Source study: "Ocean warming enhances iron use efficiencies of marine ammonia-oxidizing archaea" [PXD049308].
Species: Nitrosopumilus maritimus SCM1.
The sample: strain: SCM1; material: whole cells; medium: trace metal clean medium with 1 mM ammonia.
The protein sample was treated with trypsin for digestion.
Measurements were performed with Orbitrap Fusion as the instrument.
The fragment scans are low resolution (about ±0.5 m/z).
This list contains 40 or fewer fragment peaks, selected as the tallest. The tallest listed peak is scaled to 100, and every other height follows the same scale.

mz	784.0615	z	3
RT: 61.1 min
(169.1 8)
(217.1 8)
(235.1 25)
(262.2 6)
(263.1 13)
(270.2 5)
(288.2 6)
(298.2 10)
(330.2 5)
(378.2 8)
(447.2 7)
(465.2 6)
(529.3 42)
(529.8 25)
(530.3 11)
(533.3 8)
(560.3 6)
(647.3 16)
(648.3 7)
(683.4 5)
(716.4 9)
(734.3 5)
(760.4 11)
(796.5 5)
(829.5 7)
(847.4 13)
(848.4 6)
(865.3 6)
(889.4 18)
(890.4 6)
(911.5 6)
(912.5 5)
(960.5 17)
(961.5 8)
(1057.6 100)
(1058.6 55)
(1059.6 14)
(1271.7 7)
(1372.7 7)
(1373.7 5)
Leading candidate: DFDSLSSIITDVPAEINSAIDK
Certainty: 0.99
Elemental formula: C102H164N24O39
Precursor mass error: +1.7 ppm
Matched intensity: 75%
Backbone bonds with an ion: 13 of 21
Source protein: Adenylosuccinate synthetase (purA, A9A3Q4)
Order not fixed by the main ion series: D1-F2, L5-I8, D11-V12, S18-I20, D21-K22
Identified fragments:
  235.1 a2
  262.2 y2
  263.1 b2
  378.2 b3
  447.2 b4-H2O
  465.2 b4
  529.3 y10^2+
  533.3 y5
  560.3 b5-H2O
  647.3 y6
  648.3 y6 isotope
  760.4 y7
  847.4 b8-H2O
  848.4 b8-H2O isotope
  865.3 b8
  889.4 y8
  890.4 y8 isotope
  960.5 y9
  961.5 y9 isotope
  1057.6 y10
  1058.6 y10 isotope
  1271.7 y12
  1372.7 y13
  1373.7 y13 isotope